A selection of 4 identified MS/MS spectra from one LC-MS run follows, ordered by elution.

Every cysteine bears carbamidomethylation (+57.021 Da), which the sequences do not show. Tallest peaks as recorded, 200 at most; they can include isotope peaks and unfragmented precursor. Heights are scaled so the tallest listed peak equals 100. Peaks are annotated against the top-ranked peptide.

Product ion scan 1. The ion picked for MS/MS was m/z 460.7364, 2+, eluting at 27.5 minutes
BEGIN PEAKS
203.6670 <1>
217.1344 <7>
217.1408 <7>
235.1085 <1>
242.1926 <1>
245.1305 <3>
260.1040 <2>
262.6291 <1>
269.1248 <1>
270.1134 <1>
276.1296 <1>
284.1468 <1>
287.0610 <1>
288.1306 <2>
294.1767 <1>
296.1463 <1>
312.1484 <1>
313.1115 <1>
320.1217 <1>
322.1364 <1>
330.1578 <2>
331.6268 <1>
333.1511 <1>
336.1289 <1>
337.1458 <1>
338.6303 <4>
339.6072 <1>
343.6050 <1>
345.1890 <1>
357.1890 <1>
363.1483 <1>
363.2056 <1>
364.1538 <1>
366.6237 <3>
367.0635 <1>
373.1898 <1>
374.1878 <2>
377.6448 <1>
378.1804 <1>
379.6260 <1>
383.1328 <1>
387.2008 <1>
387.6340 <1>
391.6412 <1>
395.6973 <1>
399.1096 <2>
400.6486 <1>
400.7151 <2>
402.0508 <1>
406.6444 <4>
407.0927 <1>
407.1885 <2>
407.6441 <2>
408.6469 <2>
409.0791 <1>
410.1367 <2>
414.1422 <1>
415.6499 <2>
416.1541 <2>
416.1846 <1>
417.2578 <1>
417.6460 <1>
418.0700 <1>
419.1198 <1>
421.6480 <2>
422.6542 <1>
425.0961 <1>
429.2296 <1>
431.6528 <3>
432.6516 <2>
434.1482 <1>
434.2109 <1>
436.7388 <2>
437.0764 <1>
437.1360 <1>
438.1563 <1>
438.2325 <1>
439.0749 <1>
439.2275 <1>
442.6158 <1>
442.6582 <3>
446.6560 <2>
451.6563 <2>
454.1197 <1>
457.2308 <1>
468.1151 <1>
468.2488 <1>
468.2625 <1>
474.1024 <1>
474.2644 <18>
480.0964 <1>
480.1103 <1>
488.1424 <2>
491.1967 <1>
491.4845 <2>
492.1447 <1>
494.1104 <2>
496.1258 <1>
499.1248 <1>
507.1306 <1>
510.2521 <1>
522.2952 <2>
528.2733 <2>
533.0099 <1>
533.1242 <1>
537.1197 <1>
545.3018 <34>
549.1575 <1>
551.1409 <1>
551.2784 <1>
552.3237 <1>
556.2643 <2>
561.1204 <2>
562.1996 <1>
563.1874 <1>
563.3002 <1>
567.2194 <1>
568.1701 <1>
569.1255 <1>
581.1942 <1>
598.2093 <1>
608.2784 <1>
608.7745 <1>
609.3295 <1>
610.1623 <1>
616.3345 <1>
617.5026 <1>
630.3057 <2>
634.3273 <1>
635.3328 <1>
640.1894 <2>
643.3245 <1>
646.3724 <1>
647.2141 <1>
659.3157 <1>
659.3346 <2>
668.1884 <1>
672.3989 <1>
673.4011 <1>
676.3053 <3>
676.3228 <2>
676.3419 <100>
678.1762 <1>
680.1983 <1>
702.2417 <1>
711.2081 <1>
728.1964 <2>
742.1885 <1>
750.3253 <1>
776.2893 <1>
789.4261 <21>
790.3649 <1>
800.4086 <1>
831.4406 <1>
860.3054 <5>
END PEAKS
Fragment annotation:
* 474.2644 = y(4)
* 545.3018 = y(5) +A
* 676.3419 = y(6) +M
* 789.4261 = y(7) +I
* 245.1305 = b(2) +MI
* 528.2733 = y(5)-17
* 659.3157 = y(6)-17
* 330.1578 = y(6)-17^2
* 217.1344 = a(2)
* 260.1040 = int MAG
* 373.1898 = int IMAG
Candidate: MIMAGIER
Match confidence: good

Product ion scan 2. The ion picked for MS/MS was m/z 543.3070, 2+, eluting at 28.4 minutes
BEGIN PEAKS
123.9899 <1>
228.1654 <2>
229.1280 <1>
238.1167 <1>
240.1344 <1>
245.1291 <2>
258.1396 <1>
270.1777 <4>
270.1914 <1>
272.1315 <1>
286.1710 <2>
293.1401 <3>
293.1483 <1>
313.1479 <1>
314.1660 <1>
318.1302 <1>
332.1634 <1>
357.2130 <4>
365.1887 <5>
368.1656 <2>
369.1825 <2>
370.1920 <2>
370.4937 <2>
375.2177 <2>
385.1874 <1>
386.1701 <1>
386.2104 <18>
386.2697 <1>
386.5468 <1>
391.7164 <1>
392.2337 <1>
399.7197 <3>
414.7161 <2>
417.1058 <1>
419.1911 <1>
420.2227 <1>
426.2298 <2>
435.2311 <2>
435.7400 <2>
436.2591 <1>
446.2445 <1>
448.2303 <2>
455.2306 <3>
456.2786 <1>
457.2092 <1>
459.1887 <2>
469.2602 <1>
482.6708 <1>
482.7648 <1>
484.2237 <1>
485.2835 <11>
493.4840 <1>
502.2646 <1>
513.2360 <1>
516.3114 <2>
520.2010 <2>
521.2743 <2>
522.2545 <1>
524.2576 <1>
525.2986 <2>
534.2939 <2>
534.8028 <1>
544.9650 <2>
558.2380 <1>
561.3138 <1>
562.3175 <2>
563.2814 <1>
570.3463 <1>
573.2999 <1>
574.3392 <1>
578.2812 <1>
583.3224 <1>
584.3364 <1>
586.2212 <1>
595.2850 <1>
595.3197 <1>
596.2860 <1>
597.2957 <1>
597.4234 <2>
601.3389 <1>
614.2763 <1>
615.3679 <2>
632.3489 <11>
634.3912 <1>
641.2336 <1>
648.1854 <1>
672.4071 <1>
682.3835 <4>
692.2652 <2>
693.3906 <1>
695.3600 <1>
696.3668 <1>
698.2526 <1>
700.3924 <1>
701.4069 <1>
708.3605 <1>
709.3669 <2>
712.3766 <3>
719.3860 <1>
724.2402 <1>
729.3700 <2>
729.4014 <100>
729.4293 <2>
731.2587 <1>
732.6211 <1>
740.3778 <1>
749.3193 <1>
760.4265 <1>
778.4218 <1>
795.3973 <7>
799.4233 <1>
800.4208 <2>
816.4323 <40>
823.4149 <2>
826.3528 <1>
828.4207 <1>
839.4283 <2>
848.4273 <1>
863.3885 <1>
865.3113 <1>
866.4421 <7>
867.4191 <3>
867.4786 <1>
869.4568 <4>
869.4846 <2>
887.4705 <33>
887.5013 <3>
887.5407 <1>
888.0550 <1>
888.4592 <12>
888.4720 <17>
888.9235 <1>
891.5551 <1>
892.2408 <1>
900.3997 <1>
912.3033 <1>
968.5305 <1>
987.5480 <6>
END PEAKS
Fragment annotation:
* 386.2104 = y(3) +PNR
* 485.2835 = y(4) +V
* 632.3489 = y(5) +F
* 729.4014 = y(6) +P
* 816.4323 = y(7) +S
* 887.4705 = y(8) +A
* 270.1777 = b(3) +VVA
* 357.2130 = b(4) +S
* 601.3389 = b(6) +PF
* 700.3924 = b(7) +V
* 272.1315 = y(2)-17
* 369.1825 = y(3)-17
* 712.3766 = y(6)-17
* 799.4233 = y(7)-17
* 399.7197 = y(7)-18^2
* 869.4568 = y(8)-18
* 435.2311 = y(8)-18^2
* 968.5305 = y(9)-18
* 436.2591 = b(5)-18
* 583.3224 = b(6)-18
* 682.3835 = b(7)-18
* 672.4071 = a(7)
* 534.2939 = precursor-18^2
* 534.8028 = precursor-17^2
* 245.1291 = int PF
Candidate: VVASPFVPNR
Match confidence: firm

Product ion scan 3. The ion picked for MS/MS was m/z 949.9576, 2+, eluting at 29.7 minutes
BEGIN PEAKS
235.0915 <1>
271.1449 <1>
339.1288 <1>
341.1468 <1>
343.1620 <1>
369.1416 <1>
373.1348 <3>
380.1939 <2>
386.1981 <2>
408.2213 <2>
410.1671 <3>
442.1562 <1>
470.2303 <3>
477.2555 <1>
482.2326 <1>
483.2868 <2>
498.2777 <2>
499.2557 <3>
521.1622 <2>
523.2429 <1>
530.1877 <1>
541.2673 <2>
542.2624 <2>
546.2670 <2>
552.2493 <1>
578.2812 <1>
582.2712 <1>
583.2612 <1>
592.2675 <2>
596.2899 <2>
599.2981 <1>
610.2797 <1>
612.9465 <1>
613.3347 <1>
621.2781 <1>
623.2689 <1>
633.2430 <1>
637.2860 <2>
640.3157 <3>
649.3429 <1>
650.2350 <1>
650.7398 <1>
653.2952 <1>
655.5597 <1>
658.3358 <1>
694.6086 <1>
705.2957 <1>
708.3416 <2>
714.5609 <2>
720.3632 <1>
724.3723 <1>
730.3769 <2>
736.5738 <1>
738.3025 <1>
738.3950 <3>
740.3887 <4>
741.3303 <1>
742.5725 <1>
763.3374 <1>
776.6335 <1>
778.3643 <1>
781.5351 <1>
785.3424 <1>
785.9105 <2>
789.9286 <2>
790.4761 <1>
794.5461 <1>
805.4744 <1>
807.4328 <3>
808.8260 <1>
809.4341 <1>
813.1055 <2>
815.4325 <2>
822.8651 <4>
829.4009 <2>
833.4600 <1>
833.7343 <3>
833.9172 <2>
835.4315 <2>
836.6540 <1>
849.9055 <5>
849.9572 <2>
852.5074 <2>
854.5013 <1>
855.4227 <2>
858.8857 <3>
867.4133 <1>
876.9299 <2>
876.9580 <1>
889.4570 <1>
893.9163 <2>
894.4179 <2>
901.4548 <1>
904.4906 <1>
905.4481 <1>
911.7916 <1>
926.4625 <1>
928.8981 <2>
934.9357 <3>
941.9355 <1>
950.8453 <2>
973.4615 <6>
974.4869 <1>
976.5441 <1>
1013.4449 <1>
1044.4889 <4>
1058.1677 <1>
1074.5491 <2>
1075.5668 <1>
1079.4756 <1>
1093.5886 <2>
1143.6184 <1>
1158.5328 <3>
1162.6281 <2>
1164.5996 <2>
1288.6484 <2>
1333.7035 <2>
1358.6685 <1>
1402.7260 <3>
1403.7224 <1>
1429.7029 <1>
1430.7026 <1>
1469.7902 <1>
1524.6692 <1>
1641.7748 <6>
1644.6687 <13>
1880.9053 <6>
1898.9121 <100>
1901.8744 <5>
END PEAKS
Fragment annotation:
* 235.0915 = y(2) +SE
* 763.3374 = y(7)
* 973.4615 = y(9) +PL
* 1044.4889 = y(10) +A
* 1158.5328 = y(11) +N
* 1358.6685 = y(13) +SL
* 1429.7029 = y(14) +A
* 1641.7748 = y(16) +PD
* 849.9055 = y(17)^2 +G
* 470.2303 = b(5)
* 541.2673 = b(6) +A
* 855.4227 = b(9) +SLN
* 926.4625 = b(10) +A
* 523.2429 = b(6)-18
* 610.2797 = b(7)-18
* 867.4133 = b(18)-18^2
* 1898.9121 = precursor
* 1430.7026 = y(14) M+1
Candidate: LSGPDASLNAPLRADGESE
Match confidence: good

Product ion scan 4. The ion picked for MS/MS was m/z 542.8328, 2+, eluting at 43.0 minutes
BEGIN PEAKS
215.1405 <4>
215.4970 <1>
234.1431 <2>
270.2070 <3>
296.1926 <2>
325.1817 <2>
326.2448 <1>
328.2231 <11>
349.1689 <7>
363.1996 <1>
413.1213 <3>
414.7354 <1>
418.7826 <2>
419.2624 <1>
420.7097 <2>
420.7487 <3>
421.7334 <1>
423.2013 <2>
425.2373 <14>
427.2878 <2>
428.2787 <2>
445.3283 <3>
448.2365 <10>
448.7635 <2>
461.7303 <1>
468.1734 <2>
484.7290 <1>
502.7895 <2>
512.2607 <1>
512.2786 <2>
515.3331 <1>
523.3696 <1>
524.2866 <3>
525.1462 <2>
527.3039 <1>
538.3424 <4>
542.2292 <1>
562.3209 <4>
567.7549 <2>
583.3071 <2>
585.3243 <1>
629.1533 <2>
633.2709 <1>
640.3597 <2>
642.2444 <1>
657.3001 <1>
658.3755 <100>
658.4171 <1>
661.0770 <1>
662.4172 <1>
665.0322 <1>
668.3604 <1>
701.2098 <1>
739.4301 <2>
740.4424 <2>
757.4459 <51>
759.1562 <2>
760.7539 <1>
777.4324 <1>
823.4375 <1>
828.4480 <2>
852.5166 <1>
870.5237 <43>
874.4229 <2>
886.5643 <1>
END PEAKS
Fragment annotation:
* 234.1431 = y(2) +SK
* 349.1689 = y(3) +D
* 448.2365 = y(4) +V
* 658.3755 = y(6) +PL
* 757.4459 = y(7) +V
* 870.5237 = y(8) +L
* 215.1405 = b(2) +TL
* 328.2231 = b(3) +L
* 427.2878 = b(4) +V
* 640.3597 = y(6)-18
* 739.4301 = y(7)-18
* 852.5166 = y(8)-18
* 425.2373 = int PLVD
Candidate: TLLVPLVDSK
Match confidence: firm

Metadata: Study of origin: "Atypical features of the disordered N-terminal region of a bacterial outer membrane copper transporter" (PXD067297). The analysed material came from Caulobacter vibrioides NA1000. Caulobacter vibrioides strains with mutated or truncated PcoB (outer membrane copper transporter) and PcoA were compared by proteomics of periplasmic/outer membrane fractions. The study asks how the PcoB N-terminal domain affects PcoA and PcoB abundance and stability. Enzyme: trypsin. MS/MS acquired on timsTOF Pro.